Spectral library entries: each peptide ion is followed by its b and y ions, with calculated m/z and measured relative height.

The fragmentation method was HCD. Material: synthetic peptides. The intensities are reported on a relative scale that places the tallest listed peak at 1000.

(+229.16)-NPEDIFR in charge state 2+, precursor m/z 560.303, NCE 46
- 175.119 1000 <y1+>
- 322.187 170 <y2+>
- 344.213 980 <b1+>
- 435.271 650 <y3+>
- 441.266 70 <b2+>
- 550.298 160 <y4+>
- 570.308 160 <b3+>
- 679.341 30 <y5+>
- 685.335 960 <b4+>
- 776.394 160 <y6+>
- 798.419 30 <b5+>

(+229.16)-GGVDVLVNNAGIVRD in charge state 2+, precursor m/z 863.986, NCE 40
- 287.192 100 <b1+>
- 290.146 40 <y2+>
- 344.213 180 <b2+>
- 389.214 50 <y3+>
- 443.282 120 <b3+>
- 558.308 1000 <b4+>
- 559.320 180 <y5+>
- 585.336 30 <y11++>
- 630.357 70 <y6+>
- 657.377 470 <b5+>
- 744.400 70 <y7+>
- 770.461 530 <b6+>
- 797.467 30 <b14++>
- 858.443 100 <y8+>
- 869.529 210 <b7+>
- 957.511 110 <y9+>
- 983.572 90 <b8+>
- 1070.595 90 <y10+>
- 1097.615 40 <b9+>
- 1168.652 20 <b10+>
- 1169.664 330 <y11+>
- 1225.674 70 <b11+>
- 1284.691 60 <y12+>
- 1383.759 30 <y13+>
- 1440.781 30 <y14+>

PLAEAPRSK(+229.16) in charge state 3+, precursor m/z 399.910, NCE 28
- 211.144 60 <b2+>
- 282.181 10 <b3+>
- 358.734 20 <y4++>
- 376.276 10 <y1+>
- 394.253 130 <y5++>
- 458.774 90 <y6++>
- 463.308 10 <y2+>
- 494.293 1000 <y7++>
- 550.835 730 <y8++>

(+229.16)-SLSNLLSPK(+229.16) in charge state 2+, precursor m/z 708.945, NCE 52
- 317.202 1000 <b1+>
- 376.276 390 <y1+>
- 430.286 300 <b2+>
- 473.328 450 <y2+>
- 517.318 280 <b3+>
- 560.361 110 <y3+>
- 631.361 470 <b4+>
- 673.445 10 <y4+>
- 744.445 80 <b5+>
- 786.529 10 <y5+>
- 857.529 20 <b6+>

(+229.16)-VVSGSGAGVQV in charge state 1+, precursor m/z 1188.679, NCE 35
- 246.145 60 <y2+>
- 329.239 1000 <b1+>
- 428.307 600 <b2+>
- 515.339 310 <b3+>
- 572.361 210 <b4+>
- 659.393 240 <b5+>
- 716.414 320 <b6+>
- 787.451 280 <b7+>
- 844.473 470 <b8+>
- 943.541 150 <b9+>
- 1071.600 50 <b10+>

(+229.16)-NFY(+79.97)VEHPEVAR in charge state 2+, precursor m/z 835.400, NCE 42
- 175.119 940 <y1+>
- 246.156 180 <y2+>
- 344.213 810 <b1+>
- 345.224 440 <y3+>
- 474.267 110 <y4+>
- 491.282 540 <b2+>
- 550.244 150 <b6++>
- 571.320 1000 <y5+>
- 663.292 130 <b8++>
- 708.379 630 <y6+>
- 734.311 450 <b3+>
- 833.380 330 <b4+>
- 837.421 170 <y7+>
- 936.490 190 <y8+>
- 962.422 470 <b5+>

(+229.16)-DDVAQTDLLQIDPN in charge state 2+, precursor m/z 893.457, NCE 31
- 133.061 70 <y1+>
- 230.114 1000 <y2+>
- 345.140 310 <y3+>
- 345.197 30 <b1+>
- 458.225 10 <y4+>
- 460.224 60 <b2+>
- 559.292 110 <b3+>
- 586.283 20 <y5+>
- 630.330 120 <b4+>
- 758.388 160 <b5+>
- 859.436 60 <b6+>
- 974.463 340 <b7+>
- 1087.547 250 <b8+>
- 1200.631 180 <b9+>
- 1328.690 110 <b10+>
- 1441.774 50 <b11+>
- 1556.801 90 <b12+>

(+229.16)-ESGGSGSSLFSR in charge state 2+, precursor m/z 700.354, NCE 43
- 175.119 1000 <y1+>
- 262.151 230 <y2+>
- 359.213 660 <b1+>
- 409.219 160 <y3+>
- 446.245 230 <b2+>
- 503.266 120 <b3+>
- 522.303 120 <y4+>
- 560.288 260 <b4+>
- 609.336 100 <y5+>
- 647.320 220 <b5+>
- 696.367 60 <y6+>
- 704.341 320 <b6+>
- 753.389 100 <y7+>
- 791.373 370 <b7+>
- 840.421 40 <y8+>
- 878.405 680 <b8+>
- 897.442 70 <y9+>
- 954.464 170 <y10+>
- 991.489 200 <b9+>
- 1041.496 430 <y11+>
- 1138.558 30 <b10+>

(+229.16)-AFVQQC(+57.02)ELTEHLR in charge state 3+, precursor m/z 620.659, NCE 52
- 175.119 290 <y1+>
- 213.135 20 <y3++>
- 288.203 90 <y2+>
- 301.207 1000 <b1+>
- 425.262 100 <y3+>
- 448.276 970 <b2+>
- 547.344 250 <b3+>
- 554.305 20 <y4+>
- 655.352 30 <y5+>
- 675.403 60 <b4+>
- 768.436 10 <y6+>

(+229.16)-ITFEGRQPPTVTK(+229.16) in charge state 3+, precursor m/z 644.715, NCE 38
- 343.254 405 <b1+>
- 376.276 655 <y1+>
- 387.750 190 <y5++>
- 436.276 750 <y6++>
- 444.302 238 <b2+>
- 467.271 1000 <b6++>
- 477.323 583 <y2+>
- 531.301 381 <b7++>
- 576.392 238 <y3+>
- 579.827 107 <b8++>
- 591.370 214 <b3+>
- 606.867 679 <y9++>
- 671.388 60 <y10++>
- 677.440 214 <y4+>
- 678.877 60 <b10++>
- 720.413 512 <b4+>
- 744.922 190 <y11++>
- 774.492 548 <y5+>
- 777.434 214 <b5+>
- 778.935 71 <b12++>
- 795.446 690 <y12++>
- 871.545 881 <y6+>
- 933.536 143 <b6+>
- 999.604 60 <y7+>